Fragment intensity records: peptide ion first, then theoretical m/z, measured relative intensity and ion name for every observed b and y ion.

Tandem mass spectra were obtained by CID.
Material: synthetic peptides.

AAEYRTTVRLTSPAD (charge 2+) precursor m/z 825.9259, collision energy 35
302.135=50 y3
389.167=40 y4
524.780=60 b9 2+
530.785=20 y10 2+
581.322=30 b10 2+
591.289=50 b5
603.298=10 y6
608.836=40 y11 2+
631.846=30 b11 2+
675.362=110 b12 2+
690.367=999 y12 2+
692.336=30 b6
723.889=20 b13 2+
754.889=30 y13 2+
759.400=270 y7
790.407=30 y14 2+
793.384=40 b7
858.468=30 y8
892.452=30 b8
959.516=40 y9
1060.563=110 y10

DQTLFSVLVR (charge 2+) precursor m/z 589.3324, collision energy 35
175.119=30 y1
244.093=230 b2
274.187=190 y2
345.140=150 b3
387.271=200 y3
458.225=240 b4
486.340=110 y4
531.819=20 y9 2+
573.372=400 y5
605.293=130 b5
692.325=50 b6
720.440=999 y6
791.393=60 b7
833.524=260 y7
904.477=120 b8
934.572=460 y8
1003.546=70 b9

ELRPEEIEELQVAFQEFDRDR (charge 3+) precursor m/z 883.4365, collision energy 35
354.675=44 y5 2+
399.235=44 b3
446.247=44 y3
563.275=44 b9 2+
619.817=44 b10 2+
625.330=67 b5
733.380=44 b12 2+
754.373=67 b6
762.384=200 y12 2+
826.905=89 y13 2+
867.457=44 b7
947.968=244 y15 2+
996.500=111 b8
1012.490=222 y16 2+
1077.011=22 y17 2+
1125.542=999 b9
1180.082=67 b19 2+
1237.595=755 b20 2+
1238.626=333 b10
1366.685=44 b11
1465.753=44 b12
1536.790=22 b13